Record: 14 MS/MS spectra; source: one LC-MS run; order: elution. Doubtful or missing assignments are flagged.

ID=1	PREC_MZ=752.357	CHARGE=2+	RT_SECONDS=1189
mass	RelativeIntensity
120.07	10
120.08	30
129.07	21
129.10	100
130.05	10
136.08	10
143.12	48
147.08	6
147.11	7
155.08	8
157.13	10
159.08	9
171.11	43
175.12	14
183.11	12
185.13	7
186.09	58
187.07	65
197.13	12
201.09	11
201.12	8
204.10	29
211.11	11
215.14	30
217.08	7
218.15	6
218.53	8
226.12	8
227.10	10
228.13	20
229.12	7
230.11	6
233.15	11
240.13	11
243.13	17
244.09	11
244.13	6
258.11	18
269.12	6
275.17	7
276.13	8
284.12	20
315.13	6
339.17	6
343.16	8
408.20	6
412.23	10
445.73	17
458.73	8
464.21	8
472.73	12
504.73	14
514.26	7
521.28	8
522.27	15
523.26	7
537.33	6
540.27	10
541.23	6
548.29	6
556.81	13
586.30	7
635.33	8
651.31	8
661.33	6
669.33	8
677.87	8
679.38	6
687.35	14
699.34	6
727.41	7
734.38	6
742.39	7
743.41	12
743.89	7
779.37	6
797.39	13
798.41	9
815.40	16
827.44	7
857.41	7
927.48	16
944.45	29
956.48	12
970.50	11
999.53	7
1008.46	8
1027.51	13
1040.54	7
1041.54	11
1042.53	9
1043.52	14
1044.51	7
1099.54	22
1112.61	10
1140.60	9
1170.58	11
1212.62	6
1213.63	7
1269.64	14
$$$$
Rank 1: AGEPGEKQFQEVQG (80%)
Assigned peaks: 187.07 (y2-NH3), 186.09 (y2-H2O), 120.08 (Imm-F), 204.10 (y2), 944.45 (b9), 129.07 (b2), 258.11 (b3), 797.39 (b8), 472.73 (b9^2), 464.21 (b9-NH3^2), 651.31 (b7-H2O), 230.11 (a3), 779.37 (b8-H2O)

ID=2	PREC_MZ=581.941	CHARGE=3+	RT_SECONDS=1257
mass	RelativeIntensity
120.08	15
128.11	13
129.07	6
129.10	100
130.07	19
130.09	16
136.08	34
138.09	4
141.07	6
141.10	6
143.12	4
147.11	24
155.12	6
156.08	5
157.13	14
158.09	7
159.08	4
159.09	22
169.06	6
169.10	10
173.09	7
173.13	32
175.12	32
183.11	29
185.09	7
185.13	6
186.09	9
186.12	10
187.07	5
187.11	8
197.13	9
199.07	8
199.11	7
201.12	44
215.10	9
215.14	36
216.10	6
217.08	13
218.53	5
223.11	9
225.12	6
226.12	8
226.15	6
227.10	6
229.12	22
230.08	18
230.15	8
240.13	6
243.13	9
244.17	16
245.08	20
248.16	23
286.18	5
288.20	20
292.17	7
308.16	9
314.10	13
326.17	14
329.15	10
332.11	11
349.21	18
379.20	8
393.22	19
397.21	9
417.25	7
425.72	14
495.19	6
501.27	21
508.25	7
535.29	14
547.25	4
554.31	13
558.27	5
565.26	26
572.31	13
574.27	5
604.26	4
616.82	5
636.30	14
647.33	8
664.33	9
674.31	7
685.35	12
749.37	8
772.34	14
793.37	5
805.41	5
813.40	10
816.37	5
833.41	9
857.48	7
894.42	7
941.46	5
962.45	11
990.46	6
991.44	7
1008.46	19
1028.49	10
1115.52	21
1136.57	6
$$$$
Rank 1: IDESYKNTEEWTTK (99%)
PTMs: none
Formula: C76H114N18O29
Assigned peaks: 129.10 (y1-H2O), 201.12 (a2), 136.08 (Imm-Y), 147.11 (y1), 248.16 (y2), 159.09 (Imm-W), 229.12 (b2), 1008.46 (y8), 349.21 (y3), 130.09 (y1-NH3), 535.29 (y4), 314.10 (int DES-H2O), 332.11 (int DES), 664.33 (y5), 230.15 (y2-H2O), 379.20 (int SYK), 894.42 (y7), 991.44 (y8-NH3), 990.46 (y8-H2O), 1136.57 (y9), 793.37 (y6)

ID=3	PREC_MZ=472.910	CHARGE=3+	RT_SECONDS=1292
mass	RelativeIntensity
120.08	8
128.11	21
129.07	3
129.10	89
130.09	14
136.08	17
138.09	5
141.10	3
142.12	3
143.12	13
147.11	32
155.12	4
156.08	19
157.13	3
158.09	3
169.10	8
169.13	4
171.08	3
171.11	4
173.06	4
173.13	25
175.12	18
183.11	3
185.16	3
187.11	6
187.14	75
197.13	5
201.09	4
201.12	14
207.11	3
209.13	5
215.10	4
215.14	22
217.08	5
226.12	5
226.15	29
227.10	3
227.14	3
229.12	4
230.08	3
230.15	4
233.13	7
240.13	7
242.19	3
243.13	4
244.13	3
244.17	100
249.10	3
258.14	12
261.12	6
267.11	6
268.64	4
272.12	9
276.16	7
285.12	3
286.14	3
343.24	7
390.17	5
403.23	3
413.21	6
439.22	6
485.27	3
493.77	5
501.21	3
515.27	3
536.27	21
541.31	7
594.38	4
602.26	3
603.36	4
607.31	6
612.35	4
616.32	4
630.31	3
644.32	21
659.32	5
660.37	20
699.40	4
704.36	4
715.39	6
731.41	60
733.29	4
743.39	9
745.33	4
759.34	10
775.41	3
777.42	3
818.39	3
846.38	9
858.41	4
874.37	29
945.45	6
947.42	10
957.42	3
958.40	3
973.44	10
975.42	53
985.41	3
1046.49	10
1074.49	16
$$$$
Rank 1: VTDDNRMLEVPK (99%)
PTMs: none
Formula: C59H101N17O21S
Assigned peaks: 244.17 (y2), 129.10 (y1-H2O), 147.11 (y1), 226.15 (y2-H2O), 173.13 (a2), 1074.49 (b9), 130.09 (y1-NH3), 201.12 (b2), 1046.49 (a9), 343.24 (y3), 945.45 (b8), 659.32 (y11^2), 493.77 (y8^2), 183.11 (b2-H2O), 227.14 (y2-NH3), 501.21 (int DDNR), 515.27 (int NRML)

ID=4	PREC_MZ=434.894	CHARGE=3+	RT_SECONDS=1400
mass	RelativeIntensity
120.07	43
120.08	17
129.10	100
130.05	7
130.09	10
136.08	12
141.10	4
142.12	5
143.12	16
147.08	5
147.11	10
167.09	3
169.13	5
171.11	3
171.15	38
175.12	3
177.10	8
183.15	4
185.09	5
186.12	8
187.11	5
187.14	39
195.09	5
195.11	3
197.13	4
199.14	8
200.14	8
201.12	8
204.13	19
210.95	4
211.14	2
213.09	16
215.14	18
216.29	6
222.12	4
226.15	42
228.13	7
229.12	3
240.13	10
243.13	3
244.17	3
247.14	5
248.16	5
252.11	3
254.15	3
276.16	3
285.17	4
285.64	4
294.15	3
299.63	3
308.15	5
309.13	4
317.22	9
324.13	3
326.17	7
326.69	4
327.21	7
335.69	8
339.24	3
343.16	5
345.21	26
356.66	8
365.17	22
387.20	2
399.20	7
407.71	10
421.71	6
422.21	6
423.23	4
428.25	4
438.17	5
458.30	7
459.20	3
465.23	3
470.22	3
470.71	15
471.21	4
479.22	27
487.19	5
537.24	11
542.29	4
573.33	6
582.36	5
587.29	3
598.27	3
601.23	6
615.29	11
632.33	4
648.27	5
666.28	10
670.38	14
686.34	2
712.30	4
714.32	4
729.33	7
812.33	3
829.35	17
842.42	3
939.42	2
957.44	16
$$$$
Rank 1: KYEGHNIDILT (98%)
PTMs: none
Formula: C58H91N15O19
Assigned peaks: 120.07 (y1), 479.22 (b8^2), 365.17 (b6^2), 215.14 (y2-H2O), 957.44 (b8), 470.71 (b8-NH3^2), 670.38 (y6-H2O), 136.08 (Imm-Y), 615.29 (b5), 356.66 (b6-NH3^2), 729.33 (b6), 422.21 (int GHNI), 421.71 (b7^2), 343.16 (int NID), 308.15 (b5^2), 438.17 (int EGHN), 487.19 (int YEGH), 309.13 (int GHN), 712.30 (b6-NH3), 324.13 (int EGH), 842.42 (b7), 587.29 (a5), 299.63 (b5-NH3^2), 470.22 (b8-H2O^2), 939.42 (b8-H2O)

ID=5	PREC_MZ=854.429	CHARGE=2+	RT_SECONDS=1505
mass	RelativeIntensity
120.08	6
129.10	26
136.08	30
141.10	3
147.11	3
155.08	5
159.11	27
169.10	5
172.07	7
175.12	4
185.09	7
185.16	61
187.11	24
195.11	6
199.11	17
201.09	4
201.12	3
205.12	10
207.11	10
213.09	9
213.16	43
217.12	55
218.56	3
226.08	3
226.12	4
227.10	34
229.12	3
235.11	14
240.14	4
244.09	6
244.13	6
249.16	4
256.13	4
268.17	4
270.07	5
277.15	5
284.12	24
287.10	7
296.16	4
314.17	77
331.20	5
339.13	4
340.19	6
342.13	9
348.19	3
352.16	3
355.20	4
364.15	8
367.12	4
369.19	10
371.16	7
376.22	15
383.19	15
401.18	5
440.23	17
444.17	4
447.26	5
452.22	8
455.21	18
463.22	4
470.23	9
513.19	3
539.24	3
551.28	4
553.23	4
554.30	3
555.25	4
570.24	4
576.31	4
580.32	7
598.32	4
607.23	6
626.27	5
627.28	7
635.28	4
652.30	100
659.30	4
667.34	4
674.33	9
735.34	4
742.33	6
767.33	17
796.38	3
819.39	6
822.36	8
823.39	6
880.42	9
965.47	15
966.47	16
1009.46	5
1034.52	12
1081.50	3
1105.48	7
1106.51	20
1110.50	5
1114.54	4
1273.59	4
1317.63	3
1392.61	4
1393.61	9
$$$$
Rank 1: VIYAENEKSPGEVSVS (99%)
PTMs: none
Formula: C74H118N18O28
Assigned peaks: 185.16 (a2), 213.16 (b2), 136.08 (Imm-Y), 284.12 (int PGE), 187.11 (y2-H2O), 383.19 (int PGEV), 376.22 (b3), 1034.52 (b9), 205.12 (y2), 470.23 (int PGEVS), 674.33 (y7), 364.15 (int YAE), 371.16 (int SPGE), 819.39 (b7), 447.26 (b4), 576.31 (b5), 444.17 (int AENE), 1114.54 (b10-NH3), 1317.63 (b12), 796.38 (y15-NH3^2), 348.19 (int IYA)

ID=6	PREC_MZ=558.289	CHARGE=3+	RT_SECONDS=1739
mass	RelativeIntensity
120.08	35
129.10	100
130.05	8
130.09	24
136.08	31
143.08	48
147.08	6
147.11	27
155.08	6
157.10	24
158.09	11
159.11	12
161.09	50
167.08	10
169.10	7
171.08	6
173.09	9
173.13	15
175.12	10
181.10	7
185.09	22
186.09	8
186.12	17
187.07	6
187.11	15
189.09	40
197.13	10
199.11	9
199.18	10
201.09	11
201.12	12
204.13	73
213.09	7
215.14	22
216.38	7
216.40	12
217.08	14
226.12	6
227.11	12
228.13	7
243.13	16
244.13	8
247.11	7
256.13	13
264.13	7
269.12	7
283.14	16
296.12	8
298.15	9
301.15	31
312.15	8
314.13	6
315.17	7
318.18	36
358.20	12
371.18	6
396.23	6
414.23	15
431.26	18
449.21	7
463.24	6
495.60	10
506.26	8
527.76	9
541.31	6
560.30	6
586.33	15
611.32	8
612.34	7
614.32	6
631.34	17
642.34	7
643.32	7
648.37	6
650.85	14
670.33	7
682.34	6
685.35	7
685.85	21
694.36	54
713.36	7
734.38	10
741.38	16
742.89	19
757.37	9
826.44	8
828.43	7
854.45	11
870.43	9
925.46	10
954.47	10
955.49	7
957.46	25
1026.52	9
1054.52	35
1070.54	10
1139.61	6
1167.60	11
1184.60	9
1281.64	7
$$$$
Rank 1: STPSEAERAIAELNGK (99%)
PTMs: none
Formula: C69H117N21O27
Assigned peaks: 129.10 (y1-H2O), 204.13 (y2), 694.36 (y13^2), 161.09 (a2), 189.09 (b2), 318.18 (y3), 301.15 (y3-NH3), 147.11 (y1), 130.09 (y1-NH3), 685.85 (y13-NH3^2), 742.89 (y14^2), 431.26 (y4), 186.12 (y2-H2O), 631.34 (y6), 414.23 (y4-NH3), 187.11 (y2-NH3), 586.33 (y11^2), 650.85 (y12^2), 734.38 (y14-NH3^2), 495.60 (y14^3), 296.12 (int PSE-H2O), 642.34 (y12-NH3^2), 685.35 (y13-H2O^2), 560.30 (y5), 614.32 (y6-NH3), 314.13 (int PSE), 171.08 (b2-H2O)

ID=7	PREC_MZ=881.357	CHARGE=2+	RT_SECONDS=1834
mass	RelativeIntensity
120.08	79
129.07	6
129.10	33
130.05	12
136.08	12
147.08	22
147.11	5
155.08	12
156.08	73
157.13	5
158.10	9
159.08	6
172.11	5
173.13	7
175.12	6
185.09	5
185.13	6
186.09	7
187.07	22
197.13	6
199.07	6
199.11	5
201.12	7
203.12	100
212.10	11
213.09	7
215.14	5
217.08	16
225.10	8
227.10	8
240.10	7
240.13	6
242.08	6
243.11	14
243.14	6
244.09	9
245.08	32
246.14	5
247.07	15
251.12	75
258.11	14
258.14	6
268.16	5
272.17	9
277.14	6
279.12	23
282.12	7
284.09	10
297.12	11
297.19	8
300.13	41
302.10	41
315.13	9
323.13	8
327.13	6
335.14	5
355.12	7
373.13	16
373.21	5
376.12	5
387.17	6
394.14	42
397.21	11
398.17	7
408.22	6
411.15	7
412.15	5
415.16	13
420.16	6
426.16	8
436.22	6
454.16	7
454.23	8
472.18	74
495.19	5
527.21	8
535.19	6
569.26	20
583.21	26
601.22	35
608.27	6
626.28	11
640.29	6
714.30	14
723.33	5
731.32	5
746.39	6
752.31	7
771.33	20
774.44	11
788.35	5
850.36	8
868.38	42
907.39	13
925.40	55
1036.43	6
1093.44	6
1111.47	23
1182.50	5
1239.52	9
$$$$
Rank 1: FMDEGAGEGPGLEGDGSH (99%)
PTMs: none
Formula: C72H104N20O30S
Assigned peaks: 120.08 (Imm-F), 251.12 (a2), 472.18 (y5), 156.08 (y1), 925.40 (y10), 394.14 (b3), 868.38 (y9), 302.10 (int DEG), 300.13 (y3), 601.22 (y6), 245.08 (int DE), 583.21 (y6-H2O), 1111.47 (y12), 279.12 (b2), 187.07 (int EG), 771.33 (y8), 569.26 (int PGLEGD), 373.13 (int DEGA), 217.08 (int DE-CO), 247.07 (int MD), 258.11 (int EGA), 714.30 (y7), 243.11 (y2), 907.39 (y10-H2O), 415.16 (y4), 155.08 (int GP), 212.10 (int GPG), 397.21 (int PGLE), 284.09 (int DEG-H2O), 244.09 (int GEG), 1239.52 (y14), 315.13 (int EGAG), 225.10 (y2-H2O), 454.23 (int PGLEG), 850.36 (y9-H2O), 454.16 (y5-H2O), 282.12 (y3-H2O), 186.09 (int GAG), 240.10 (int EGA-H2O), 1036.43 (y11-H2O), 243.14 (int LE), 159.08 (int EG-CO), 129.07 (int GA), 268.16 (int PGL), 215.14 (int LE-CO), 1182.50 (y13)

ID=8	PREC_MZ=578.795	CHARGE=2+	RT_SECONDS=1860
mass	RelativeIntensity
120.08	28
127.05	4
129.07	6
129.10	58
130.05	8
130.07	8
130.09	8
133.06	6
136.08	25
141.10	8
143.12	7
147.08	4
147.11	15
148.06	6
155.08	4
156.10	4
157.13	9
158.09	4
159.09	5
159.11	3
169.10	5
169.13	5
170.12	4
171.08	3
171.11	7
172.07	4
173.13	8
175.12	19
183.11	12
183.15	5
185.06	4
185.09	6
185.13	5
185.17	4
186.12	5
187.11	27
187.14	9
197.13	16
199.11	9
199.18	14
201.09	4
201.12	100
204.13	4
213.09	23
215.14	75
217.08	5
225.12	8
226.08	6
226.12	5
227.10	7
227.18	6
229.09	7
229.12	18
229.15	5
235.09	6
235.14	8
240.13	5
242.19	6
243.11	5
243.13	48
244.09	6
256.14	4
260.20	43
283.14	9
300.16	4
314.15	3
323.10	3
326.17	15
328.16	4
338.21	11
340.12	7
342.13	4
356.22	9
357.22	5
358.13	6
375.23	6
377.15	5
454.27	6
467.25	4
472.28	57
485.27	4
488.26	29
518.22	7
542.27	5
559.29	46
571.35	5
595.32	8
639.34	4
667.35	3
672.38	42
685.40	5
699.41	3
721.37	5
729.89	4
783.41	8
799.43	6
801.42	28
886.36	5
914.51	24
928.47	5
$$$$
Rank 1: DLENNVPDLK (99%)
PTMs: none
Formula: C49H81N13O19
Assigned peaks: 201.12 (a2), 129.10 (y1-H2O), 472.28 (y4), 260.20 (y2), 229.12 (b2), 326.17 (int PDL), 147.11 (y1), 130.09 (y1-NH3), 799.43 (y7), 454.27 (y4-H2O), 242.19 (y2-H2O), 375.23 (y3), 571.35 (y5), 685.40 (y6), 357.22 (y3-H2O), 928.47 (y8), 328.16 (int NNV)

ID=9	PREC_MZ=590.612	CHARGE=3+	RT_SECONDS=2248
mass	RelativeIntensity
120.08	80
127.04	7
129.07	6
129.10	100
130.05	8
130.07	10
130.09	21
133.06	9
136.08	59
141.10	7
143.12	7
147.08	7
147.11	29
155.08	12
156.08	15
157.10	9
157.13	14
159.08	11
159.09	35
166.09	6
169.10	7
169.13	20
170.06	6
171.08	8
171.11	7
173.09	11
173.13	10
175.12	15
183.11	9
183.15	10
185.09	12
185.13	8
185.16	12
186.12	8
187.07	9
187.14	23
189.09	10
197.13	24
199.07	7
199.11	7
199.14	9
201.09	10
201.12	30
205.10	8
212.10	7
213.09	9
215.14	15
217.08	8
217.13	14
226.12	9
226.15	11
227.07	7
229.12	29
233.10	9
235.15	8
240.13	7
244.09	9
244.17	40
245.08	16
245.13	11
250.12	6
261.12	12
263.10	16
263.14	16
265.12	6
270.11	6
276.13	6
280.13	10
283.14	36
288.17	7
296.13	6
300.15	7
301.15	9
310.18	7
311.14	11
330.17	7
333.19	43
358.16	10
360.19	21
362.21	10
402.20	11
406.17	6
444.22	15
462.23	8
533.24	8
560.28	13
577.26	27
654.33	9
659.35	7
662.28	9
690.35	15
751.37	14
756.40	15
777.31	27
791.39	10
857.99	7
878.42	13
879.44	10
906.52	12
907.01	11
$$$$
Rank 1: DGKTMEDLSTIDEWK as its M+2 isotope (99%)
PTMs: none
Formula: C75H118N18O29S
Assigned peaks: 129.10 (y1-H2O), 333.19 (y2), 283.14 (b3-H2O), 159.09 (Imm-W), 147.11 (y1), 577.26 (y4), 777.31 (b7), 130.09 (y1-NH3), 690.35 (y5), 444.22 (y3-H2O), 878.42 (y7), 402.20 (b4), 791.39 (y6), 280.13 (y4-H2O^2), 358.16 (int EDL), 301.15 (b3), 662.28 (b6), 462.23 (y3), 533.24 (b5), 330.17 (int TID)

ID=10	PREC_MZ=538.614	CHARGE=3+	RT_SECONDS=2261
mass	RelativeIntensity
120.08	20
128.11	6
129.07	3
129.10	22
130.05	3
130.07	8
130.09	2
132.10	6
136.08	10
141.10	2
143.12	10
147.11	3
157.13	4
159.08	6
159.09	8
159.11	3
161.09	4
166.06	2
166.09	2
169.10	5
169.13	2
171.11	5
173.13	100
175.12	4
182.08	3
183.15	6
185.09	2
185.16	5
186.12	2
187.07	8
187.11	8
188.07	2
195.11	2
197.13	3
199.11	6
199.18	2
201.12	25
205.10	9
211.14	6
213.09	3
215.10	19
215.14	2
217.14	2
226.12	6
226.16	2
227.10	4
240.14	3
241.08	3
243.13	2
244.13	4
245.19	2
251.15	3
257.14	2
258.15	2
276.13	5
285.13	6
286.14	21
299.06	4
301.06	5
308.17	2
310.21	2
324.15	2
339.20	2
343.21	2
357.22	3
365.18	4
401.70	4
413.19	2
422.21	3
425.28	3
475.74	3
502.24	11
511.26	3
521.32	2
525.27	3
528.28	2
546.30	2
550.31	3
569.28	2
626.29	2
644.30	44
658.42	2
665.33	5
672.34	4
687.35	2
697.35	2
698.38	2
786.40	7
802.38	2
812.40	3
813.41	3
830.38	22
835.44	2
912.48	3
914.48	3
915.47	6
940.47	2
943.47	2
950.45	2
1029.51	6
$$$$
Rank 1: SLVDAVDKNGIHFGAA (95%)
PTMs: none
Formula: C71H112N20O23
Assigned peaks: 173.13 (a2), 201.12 (b2), 286.14 (int VDA), 120.08 (Imm-F), 502.24 (y5), 786.40 (y8), 1029.51 (y10), 276.13 (int FGA), 161.09 (y2), 365.18 (y4), 672.34 (y7), 914.48 (y9), 422.21 (int NGIH), 413.19 (int HFGA), 308.17 (y6^2)

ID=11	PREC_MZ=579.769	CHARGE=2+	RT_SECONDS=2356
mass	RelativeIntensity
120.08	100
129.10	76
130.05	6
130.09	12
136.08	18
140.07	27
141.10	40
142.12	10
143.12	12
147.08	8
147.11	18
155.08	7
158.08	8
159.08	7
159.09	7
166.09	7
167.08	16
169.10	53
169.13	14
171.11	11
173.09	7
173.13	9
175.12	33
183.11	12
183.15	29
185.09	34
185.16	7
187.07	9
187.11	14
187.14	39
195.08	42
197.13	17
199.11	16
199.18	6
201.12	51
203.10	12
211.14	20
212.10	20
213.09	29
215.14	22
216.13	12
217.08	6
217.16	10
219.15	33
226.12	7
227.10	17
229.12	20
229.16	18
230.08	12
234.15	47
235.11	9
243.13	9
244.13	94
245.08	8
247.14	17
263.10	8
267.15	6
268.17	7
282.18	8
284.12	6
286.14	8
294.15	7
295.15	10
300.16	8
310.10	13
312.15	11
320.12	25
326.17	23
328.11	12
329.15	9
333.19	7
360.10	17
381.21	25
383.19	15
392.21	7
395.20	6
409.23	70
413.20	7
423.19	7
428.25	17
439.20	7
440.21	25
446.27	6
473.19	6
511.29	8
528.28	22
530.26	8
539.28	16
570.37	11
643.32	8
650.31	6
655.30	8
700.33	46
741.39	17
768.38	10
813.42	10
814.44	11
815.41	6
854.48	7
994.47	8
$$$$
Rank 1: ETDIGDFFSK (99%)
PTMs: none
Formula: C52H75N11O19
Assigned peaks: 120.08 (Imm-F), 129.10 (y1-H2O), 234.15 (y2), 700.33 (y6), 213.09 (b2-H2O), 381.21 (y3), 528.28 (y4), 147.11 (y1), 216.13 (y2-H2O), 203.10 (a2), 130.09 (y1-NH3), 328.11 (b3-H2O), 813.42 (y7), 643.32 (y5)

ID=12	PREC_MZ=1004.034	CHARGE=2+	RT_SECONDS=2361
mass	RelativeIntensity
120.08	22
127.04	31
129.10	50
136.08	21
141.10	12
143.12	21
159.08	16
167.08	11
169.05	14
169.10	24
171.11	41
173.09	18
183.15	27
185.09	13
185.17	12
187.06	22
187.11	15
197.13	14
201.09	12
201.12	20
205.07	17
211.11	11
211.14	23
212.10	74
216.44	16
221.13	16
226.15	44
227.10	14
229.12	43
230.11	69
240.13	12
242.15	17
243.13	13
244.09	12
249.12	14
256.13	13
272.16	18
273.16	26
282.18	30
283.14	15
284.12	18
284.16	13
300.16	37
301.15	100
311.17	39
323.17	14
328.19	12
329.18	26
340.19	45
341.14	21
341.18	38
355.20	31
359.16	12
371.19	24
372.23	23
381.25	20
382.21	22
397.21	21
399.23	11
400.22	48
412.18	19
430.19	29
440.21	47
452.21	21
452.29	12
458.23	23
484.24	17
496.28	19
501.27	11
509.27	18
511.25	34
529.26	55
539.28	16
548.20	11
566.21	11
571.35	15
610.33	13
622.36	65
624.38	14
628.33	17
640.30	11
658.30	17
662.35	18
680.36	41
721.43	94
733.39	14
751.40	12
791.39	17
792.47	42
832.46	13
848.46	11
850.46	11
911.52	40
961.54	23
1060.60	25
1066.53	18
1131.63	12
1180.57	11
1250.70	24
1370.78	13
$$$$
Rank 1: ASAAVEVEPIEPKDPALVAT (90%)
PTMs: none
Formula: C89H147N21O31
Assigned peaks: 301.15 (b4), 212.10 (b3-H2O), 230.11 (b3), 622.36 (int PKDPAL), 529.26 (b6), 400.22 (b5), 340.19 (int EPI), 680.36 (int PIEPKD), 911.52 (y9), 341.18 (int PKD), 300.16 (int AVE), 511.25 (b6-H2O), 355.20 (int EPK), 282.18 (int PAL), 273.16 (a4), 329.18 (int SAAV), 1250.70 (y12), 371.19 (int AAVE), 372.23 (a5), 382.21 (b5-H2O), 397.21 (int DPAL), 381.25 (int PALV), 173.09 (y2-H2O), 284.12 (int DPA), 509.27 (int PKDPA), 272.16 (y3-H2O), 628.33 (b7), 242.15 (int AAV), 159.08 (b2), 283.14 (b4-H2O), 571.35 (y6), 610.33 (b7-H2O), 328.19 (int VEV), 452.29 (int PALVA), 501.27 (a6), 399.23 (int AVEV)

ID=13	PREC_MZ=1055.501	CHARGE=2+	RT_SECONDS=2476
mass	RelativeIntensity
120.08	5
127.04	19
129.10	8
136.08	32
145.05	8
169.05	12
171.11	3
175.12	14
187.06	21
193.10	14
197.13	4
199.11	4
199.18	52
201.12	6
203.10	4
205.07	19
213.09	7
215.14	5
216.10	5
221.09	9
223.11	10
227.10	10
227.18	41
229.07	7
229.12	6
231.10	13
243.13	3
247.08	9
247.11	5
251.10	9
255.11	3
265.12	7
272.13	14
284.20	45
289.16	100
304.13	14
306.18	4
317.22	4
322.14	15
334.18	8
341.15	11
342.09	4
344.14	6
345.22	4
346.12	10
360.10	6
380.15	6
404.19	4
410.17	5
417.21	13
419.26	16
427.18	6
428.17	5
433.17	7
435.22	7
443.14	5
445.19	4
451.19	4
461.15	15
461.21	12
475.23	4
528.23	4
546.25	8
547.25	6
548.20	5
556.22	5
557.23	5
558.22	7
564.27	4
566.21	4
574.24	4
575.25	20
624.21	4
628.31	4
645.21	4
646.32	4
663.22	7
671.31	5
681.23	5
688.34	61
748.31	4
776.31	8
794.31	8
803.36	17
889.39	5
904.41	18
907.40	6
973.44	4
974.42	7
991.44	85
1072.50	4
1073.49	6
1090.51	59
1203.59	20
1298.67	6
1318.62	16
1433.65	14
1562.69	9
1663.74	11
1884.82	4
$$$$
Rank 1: ILGYTEDDIVSTDLNGDNR (99%)
PTMs: none
Formula: C88H140N24O36
Assigned peaks: 289.16 (y2), 991.44 (y9), 688.34 (y6), 1090.51 (y10), 199.18 (a2), 284.20 (b3), 227.18 (b2), 136.08 (Imm-Y), 575.25 (y5), 1203.59 (y11), 904.41 (y8), 803.36 (y7), 1318.62 (y12), 461.15 (int TEDD), 322.14 (int GYT), 175.12 (y1), 272.13 (y2-NH3), 193.10 (int GY-CO), 1433.65 (y13), 304.13 (int GYT-H2O), 231.10 (int TE), 461.21 (y4), 1663.74 (y15), 346.12 (int TED), 221.09 (int GY), 1562.69 (y14), 334.18 (int LGY), 974.42 (y9-NH3), 265.12 (int YT), 213.09 (int TE-H2O), 558.22 (y5-NH3), 435.22 (int LGYT), 907.40 (b8), 229.12 (int DI), 201.12 (int DI-CO), 1073.49 (y10-NH3), 360.10 (int EDD), 344.14 (int DDI), 889.39 (b8-H2O), 247.11 (int YT-H2O), 671.31 (y6-NH3), 203.10 (int TE-CO), 1072.50 (y10-H2O), 451.19 (int GYTE), 342.09 (int EDD-H2O), 973.44 (y9-H2O), 404.19 (y3), 171.11 (int LG)

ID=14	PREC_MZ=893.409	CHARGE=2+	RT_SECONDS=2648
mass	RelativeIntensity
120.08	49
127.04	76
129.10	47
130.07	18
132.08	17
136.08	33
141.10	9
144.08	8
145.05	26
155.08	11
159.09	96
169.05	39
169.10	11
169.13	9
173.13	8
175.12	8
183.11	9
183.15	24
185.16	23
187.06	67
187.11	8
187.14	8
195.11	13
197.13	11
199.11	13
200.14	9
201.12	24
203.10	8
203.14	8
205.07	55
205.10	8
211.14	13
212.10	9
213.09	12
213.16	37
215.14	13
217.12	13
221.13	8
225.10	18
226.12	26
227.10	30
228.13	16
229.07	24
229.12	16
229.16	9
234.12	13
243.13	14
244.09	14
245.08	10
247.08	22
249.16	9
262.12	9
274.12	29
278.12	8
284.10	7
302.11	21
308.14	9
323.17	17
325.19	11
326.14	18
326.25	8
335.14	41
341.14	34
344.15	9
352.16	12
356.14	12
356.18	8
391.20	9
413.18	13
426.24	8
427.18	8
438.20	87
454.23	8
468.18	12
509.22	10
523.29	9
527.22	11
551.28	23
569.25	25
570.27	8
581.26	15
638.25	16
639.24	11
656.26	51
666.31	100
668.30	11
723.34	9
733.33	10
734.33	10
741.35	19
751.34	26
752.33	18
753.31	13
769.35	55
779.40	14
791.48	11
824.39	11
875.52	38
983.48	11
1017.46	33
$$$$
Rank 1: TSHSNELPPQDIDWF (85%)
PTMs: none
Formula: C80H112N20O27
Assigned peaks: 666.31 (int PPQDID), 159.09 (Imm-W), 438.20 (int PPQD), 769.35 (b7), 656.26 (b6), 120.08 (Imm-F), 341.14 (int PQD), 1017.46 (y8), 751.34 (b7-H2O), 569.25 (int PQDID), 551.28 (int PPQDI), 741.35 (a7), 326.14 (b3), 323.17 (int PPQ), 638.25 (b6-H2O), 413.18 (b4), 352.16 (y2), 468.18 (int HSNE), 527.22 (b5), 639.24 (b6-NH3), 308.14 (b3-H2O), 454.23 (int NELP)

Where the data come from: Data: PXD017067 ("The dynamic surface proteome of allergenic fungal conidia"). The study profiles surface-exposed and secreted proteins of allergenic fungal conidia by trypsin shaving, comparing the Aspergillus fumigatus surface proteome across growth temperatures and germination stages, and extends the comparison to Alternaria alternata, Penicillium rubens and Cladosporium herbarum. Sample conditions: organism: Alternaria alternata; material: resting conidia. Protease used: trypsin. The experiment used Q Exactive as its mass spectrometer.